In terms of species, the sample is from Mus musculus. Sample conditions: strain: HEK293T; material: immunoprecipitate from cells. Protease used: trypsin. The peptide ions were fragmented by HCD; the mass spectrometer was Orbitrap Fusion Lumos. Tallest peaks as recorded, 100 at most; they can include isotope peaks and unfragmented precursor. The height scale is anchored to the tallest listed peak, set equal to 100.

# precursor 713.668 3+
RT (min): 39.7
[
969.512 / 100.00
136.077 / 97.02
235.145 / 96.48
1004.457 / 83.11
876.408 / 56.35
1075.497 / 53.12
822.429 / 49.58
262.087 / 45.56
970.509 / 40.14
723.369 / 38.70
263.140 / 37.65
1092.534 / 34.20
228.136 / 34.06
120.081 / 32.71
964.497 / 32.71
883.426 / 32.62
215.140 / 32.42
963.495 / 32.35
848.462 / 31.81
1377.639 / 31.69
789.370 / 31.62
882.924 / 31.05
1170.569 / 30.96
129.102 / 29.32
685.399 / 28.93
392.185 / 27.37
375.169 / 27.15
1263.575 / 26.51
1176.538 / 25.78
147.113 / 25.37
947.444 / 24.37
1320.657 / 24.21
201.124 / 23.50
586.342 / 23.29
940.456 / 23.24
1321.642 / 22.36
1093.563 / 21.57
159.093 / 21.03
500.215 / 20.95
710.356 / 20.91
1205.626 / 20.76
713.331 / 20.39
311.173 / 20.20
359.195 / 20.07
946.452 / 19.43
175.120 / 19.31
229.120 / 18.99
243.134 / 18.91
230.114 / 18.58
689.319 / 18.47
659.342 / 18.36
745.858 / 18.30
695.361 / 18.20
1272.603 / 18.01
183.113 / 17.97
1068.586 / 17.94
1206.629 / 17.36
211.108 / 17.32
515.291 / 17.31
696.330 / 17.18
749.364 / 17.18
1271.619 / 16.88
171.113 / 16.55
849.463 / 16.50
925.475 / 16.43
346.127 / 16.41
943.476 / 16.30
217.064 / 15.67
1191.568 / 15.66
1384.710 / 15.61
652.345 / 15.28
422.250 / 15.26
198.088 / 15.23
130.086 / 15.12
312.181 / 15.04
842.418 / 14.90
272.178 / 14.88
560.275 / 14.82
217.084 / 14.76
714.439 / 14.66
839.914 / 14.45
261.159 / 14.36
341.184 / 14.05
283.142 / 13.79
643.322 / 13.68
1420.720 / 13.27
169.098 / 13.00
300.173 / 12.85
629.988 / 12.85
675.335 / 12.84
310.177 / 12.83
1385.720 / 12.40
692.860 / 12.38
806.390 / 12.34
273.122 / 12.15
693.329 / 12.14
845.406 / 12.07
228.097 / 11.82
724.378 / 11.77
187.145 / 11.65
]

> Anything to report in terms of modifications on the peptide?
Yes, the peptide bears oxidation on M1.

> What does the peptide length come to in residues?
A total of 18 residues.

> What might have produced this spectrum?
M(+15.99)NLSEEVDLEDYVARPDK (firm)

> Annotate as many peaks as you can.
m/z 129.102: y(1)-H2O
m/z 130.086: y(1)-NH3
m/z 136.077: imm. Y
m/z 147.113: y(1)
m/z 198.088: b(2)-CH4SO
m/z 262.087: b(2)
m/z 311.173: b(3)-CH4SO
m/z 341.184: y(3)-H2O
m/z 346.127: SEE internal
m/z 359.195: y(3)
m/z 375.169: b(3)
m/z 515.291: y(4)
m/z 586.342: y(5)
m/z 685.399: y(6)
m/z 710.356: y(12)(2+)
m/z 848.462: y(7)
m/z 849.463: y(7) iso1
m/z 882.924: y(15)(2+)
m/z 883.426: y(15)(2+) iso1
m/z 946.452: y(8)-NH3
m/z 963.495: y(8)
m/z 964.497: y(8) iso1
m/z 1075.497: y(9)-NH3
m/z 1092.534: y(9)
m/z 1205.626: y(10)
m/z 1206.629: y(10) iso1
m/z 1320.657: y(11)

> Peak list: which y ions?
y1, y3, y4, y5, y6, y7, y8, y9, y10, y11, y12 and y15.

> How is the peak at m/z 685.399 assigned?
The peak at m/z 685.399 belongs to y(6), i.e. the last 6 residues (VARPDK), charge 1+.

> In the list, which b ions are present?
b2 and b3.